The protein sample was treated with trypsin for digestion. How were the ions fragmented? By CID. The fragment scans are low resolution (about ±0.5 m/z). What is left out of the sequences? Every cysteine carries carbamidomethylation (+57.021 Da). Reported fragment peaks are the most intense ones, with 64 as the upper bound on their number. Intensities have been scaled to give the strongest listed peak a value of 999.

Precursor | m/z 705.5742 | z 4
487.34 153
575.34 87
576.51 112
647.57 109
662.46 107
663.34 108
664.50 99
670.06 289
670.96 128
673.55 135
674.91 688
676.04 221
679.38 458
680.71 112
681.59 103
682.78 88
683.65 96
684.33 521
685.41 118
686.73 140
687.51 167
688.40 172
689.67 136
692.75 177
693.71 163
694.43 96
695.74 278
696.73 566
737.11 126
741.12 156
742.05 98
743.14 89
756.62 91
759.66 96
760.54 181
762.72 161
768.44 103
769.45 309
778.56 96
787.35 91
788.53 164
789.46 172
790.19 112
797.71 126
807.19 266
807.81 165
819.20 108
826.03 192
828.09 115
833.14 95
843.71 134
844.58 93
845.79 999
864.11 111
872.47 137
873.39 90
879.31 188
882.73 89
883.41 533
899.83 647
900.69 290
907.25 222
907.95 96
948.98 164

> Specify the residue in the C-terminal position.
Arginine, written R.

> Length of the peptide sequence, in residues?
Peptide length = 25 residues.

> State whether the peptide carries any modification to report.
Yes. What should be reported: oxidation on M8.

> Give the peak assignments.
ion	m/z
y5	487.34
y12++	647.57
y14++	769.45
y15++	826.03
y16++	899.83
y17++	948.98

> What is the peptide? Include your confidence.
LADKYNAM(ox)VFIDECHGTGFFGPTGR
Confidence: very likely
Alternatives: none in contention

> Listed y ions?
y5, y12, y14, y15, y16 and y17.